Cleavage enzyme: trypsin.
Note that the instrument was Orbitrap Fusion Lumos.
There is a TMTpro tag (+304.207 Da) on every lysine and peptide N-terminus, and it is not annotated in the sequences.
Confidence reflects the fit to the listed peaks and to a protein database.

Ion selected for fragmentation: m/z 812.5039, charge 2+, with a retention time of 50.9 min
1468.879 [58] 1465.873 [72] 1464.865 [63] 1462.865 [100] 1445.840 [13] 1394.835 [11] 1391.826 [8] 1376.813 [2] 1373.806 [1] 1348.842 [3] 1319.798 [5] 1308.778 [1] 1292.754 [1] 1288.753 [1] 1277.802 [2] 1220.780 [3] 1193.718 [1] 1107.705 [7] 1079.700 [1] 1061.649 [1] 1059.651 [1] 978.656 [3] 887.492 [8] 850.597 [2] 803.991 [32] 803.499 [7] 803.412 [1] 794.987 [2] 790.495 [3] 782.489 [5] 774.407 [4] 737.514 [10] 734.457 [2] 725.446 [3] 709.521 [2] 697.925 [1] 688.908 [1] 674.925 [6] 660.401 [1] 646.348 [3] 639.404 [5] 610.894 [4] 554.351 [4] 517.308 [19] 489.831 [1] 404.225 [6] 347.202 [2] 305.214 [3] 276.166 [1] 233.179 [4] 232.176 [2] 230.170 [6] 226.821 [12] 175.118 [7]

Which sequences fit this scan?
KLQELGATR, probability 99%

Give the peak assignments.
175.118: y1 | 276.166: y2 | 347.202: y3 | 404.225: y4 | 517.308: y5 | 646.348: y6 | 774.407: y7 | 887.492: y8 | 737.514: b1 | 850.597: b2 | 978.656: b3 | 1107.705: b4 | 554.351: b4++ | 1220.780: b5 | 610.894: b5++ | 1277.802: b6 | 639.404: b6++ | 1348.842: b7 | 674.925: b7++ | 725.446: b8++ | 709.521: a1 | 1079.700: a4 | 803.499: parent-H2O++ | 803.991: parent-NH3++ | 305.214: tag ion